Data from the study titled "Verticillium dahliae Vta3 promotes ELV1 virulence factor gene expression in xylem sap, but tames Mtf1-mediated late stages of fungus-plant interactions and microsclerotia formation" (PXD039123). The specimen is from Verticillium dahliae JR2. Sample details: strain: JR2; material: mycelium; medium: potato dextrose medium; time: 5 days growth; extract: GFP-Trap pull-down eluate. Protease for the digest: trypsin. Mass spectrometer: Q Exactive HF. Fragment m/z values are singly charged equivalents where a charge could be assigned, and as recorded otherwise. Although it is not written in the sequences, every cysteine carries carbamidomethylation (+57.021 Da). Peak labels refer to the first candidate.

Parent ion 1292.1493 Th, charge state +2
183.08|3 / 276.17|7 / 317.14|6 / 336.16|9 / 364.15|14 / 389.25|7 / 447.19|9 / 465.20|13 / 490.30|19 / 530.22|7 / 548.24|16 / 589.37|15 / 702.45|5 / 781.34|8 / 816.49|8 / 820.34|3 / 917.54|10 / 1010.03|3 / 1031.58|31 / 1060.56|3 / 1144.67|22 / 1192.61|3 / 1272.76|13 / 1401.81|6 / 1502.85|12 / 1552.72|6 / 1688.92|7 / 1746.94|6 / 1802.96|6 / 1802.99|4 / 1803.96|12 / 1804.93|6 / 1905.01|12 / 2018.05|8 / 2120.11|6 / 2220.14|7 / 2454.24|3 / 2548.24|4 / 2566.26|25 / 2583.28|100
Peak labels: y2 276.17; y3 389.25; y4 490.30; y5 589.37; y6 702.45; y7 816.49; y8 917.54; y9 1031.58; y10 1144.67; y11 1272.76; y12 1401.81; y13 1502.85; y15 1688.92; y17 1802.96; y19 2018.05; y21 2220.14; y23 2454.24; b3 364.15; b4 465.20; b7 781.34; b15 1552.72; b2-18 183.08; b4-18 447.19; b5-18 548.24; b8-18 820.34; a3 336.16; parent 2583.28; internal-TTN 317.14; y17 13C 1803.96
Peptide matches:
#1 (+42.01)-SAYTTNTGGGETEKINTNIVTLTR - 99%
Modified residues: acetylation on the N-terminus | Formula: C108H179N31O42 | Calculated mass: 2582.2824 Da | Intensity explained: 83% | Bonds covered: 18 of 23 | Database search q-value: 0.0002 | Protein match: Fructose-1,6-bisphosphatase (BJF96_g3034, A0A2J8F4M6) | Species: Verticillium dahliae | Precursor neutral mass: 2582.284 Da